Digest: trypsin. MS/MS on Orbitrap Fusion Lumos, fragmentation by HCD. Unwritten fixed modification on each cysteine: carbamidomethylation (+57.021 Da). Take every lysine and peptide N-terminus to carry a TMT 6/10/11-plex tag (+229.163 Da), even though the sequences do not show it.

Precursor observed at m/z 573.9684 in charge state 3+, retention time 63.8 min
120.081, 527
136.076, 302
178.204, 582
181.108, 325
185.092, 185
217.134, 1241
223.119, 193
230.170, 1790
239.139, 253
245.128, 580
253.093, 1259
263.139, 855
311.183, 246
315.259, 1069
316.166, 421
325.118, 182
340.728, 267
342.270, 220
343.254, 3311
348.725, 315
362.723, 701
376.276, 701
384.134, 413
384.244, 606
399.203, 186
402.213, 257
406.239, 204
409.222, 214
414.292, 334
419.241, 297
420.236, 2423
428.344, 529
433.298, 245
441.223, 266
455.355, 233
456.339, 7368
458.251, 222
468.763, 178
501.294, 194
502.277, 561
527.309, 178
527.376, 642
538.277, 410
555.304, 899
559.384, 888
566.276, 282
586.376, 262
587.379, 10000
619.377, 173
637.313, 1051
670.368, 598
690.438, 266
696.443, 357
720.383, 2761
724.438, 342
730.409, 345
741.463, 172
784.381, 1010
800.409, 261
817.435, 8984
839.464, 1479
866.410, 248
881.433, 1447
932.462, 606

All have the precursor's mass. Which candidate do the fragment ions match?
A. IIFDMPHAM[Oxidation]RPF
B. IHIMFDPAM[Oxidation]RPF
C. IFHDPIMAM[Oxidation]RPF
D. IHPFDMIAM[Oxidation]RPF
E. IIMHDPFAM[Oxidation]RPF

E (IIMHDPFAM[Oxidation]RPF). b and y ions matched to peaks: 6 for A, 7 for B, 9 for C, 11 for D and 15 for E.

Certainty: very high, 99%
Fragment matches: 120.081 = F immonium, 230.170 = whole tag, 245.128 = y2-18, 253.093 = internal-HD, 263.139 = y2, 315.259 = a1, 316.166 = internal-PFA, 343.254 = b1, 362.723 = b4^2, 384.134 = internal-MHD, 402.213 = y3-17, 409.222 = y7-64^2, 419.241 = y3, 420.236 = b5^2, 428.344 = a2, 441.223 = y7^2, 456.339 = b2, 468.763 = b6^2, 502.277 = y4-64, 559.384 = a3, 566.276 = y4, 587.379 = b3, 637.313 = y5, 696.443 = a4, 720.383 = b10-18^2, 724.438 = b4, 784.381 = y6, 817.435 = y7-64, 839.464 = b5, 881.433 = y7, 932.462 = y8-64